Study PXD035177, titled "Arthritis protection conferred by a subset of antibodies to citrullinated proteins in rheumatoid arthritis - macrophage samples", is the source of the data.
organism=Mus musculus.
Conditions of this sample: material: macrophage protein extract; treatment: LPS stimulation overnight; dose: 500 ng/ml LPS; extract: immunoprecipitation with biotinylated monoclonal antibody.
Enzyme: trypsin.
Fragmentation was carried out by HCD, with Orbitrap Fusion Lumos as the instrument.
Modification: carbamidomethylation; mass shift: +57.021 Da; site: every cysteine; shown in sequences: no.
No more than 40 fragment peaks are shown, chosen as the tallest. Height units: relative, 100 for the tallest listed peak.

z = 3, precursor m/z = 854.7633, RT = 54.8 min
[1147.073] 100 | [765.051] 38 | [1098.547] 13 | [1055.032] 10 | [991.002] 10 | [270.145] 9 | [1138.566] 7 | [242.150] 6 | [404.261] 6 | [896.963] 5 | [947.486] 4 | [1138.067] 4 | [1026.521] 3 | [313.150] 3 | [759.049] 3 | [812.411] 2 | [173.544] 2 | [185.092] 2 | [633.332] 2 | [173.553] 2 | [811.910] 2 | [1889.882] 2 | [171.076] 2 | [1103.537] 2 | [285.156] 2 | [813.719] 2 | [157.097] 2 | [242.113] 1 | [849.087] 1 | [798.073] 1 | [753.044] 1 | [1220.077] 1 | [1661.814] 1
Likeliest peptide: [Formyl]-AAVPSGASTGIYEALELRDNDKTR (confidence 80%); or something unlisted (confidence 20%)
What each peak is: 404.26 -> y3+, 633.33 -> y5+, 811.91 -> y13++, 896.96 -> y15++, 947.49 -> y16++, 991.00 -> y17++, 1026.52 -> y18++, 1055.03 -> y19++, 1098.55 -> y20++, 1147.07 -> y21++, 765.05 -> y21+++, 798.07 -> y22+++, 171.08 -> b2+, 270.15 -> b3+, 1103.54 -> b12+, 1138.07 -> y21-H2O++, 1138.57 -> y21-NH3++, 242.15 -> a3+, 849.09 -> precursor-NH3+++, 157.10 -> internal-PS-CO, 185.09 -> internal-PS, 242.11 -> internal-PSG, 313.15 -> internal-PSGA, 812.41 -> y13++ isotope